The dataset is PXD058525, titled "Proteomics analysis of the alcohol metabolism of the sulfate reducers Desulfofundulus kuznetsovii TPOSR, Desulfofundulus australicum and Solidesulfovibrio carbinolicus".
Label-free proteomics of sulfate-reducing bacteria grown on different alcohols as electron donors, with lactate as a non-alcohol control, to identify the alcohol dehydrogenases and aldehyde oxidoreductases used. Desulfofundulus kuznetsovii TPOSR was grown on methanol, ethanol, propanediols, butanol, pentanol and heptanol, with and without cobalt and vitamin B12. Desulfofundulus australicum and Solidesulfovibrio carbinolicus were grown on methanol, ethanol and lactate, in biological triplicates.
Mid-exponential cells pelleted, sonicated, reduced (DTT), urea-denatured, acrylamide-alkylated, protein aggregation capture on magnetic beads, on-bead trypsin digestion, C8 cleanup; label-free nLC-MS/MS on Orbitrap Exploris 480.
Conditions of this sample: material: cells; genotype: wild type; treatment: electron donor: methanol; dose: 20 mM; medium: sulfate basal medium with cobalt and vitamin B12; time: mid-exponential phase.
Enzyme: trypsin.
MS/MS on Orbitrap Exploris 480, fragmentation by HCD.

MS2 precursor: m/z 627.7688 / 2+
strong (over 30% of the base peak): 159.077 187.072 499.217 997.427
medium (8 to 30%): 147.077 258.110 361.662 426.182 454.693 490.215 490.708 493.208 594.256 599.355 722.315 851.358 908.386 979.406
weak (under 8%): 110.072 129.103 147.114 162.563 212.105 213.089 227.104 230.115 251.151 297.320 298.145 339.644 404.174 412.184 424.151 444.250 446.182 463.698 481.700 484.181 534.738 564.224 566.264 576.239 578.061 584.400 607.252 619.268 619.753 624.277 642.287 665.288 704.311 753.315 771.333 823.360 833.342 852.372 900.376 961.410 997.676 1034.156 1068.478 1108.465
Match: DAAPEEHTQEGA - 0.99
Mods: none
Elemental formula: C50H75N15O23
Calculated monoisotopic mass: 1253.5160 Da
Cleavages seen: 8 of 11
Protein match: Type I-C CRISPR-associated protein Cas8c/Csd1 (cas8c, A0A4P6HIV2)
Location: 661-672
Neutral mass: 1253.523 Da
Identified fragments: 187.072 b2; 997.427 y9; 499.217 y9²⁺; 159.077 a2; 258.110 b3; 426.182 b8²⁺; 851.358 b8; 979.406 b9; 722.315 PEEHTQ internal; 490.708 y9-NH3²⁺; 147.077 y2; 490.215 b9²⁺; 493.208 PEEH internal; 594.256 PEEHT internal; 642.287 y6; 1068.478 y10; 771.333 y7; 900.376 y8; 624.277 y6-H2O; 481.700 b9-NH3²⁺; 227.104 PE internal; 823.360 a8; 110.072 immonium H; 534.738 y10²⁺; 833.342 b8-H2O; 961.410 b9-H2O; 753.315 y7-H2O; 1108.465 b10; 230.115 a3; 404.174 y4